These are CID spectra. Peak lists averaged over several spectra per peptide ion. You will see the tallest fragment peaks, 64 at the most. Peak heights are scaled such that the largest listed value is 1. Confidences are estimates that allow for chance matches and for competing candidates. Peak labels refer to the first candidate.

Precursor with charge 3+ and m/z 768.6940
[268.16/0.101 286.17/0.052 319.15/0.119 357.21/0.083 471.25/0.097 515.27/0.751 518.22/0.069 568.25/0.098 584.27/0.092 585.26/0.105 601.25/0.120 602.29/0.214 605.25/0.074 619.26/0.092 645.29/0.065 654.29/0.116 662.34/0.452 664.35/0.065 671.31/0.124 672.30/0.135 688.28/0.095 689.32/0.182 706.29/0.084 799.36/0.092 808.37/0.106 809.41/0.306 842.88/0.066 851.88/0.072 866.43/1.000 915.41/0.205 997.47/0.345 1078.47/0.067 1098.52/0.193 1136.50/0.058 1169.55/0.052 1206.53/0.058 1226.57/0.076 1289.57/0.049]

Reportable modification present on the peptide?
No modifications to list.

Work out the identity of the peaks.
319.15 → y(3)
515.27 → y(5)
662.34 → y(6)
809.41 → y(7)
866.43 → y(8)
997.47 → y(9)
1098.52 → y(10)
1169.55 → y(11)
1226.57 → y(12)
808.37 → y(15) 2+
851.88 → y(16) 2+
286.17 → b(3)
357.21 → b(4)
471.25 → b(5)
602.29 → b(6)
689.32 → b(7)
915.41 → b(9)
1078.47 → b(10)
1206.53 → b(12)
799.36 → y(15)-H2O 2+
842.88 → y(16)-H2O 2+
268.16 → b(3)-H2O
584.27 → b(6)-H2O
671.31 → b(7)-H2O
672.30 → b(7)-NH3
1289.57 → b(13)-H2O
518.22 → int PEYGA
619.26 → int PEYGAT

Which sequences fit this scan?
1. ATIANMSPEYGATMGFFPVDGK - 0.99

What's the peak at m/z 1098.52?
The m/z 1098.52 peak is y(10), meaning the last 10 residues (TMGFFPVDGK), charge 1+.

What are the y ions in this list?
y3, y5, y6, y7, y8, y9, y10, y11, y12, y15 and y16.

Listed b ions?
b3, b4, b5, b6, b7, b9, b10 and b12.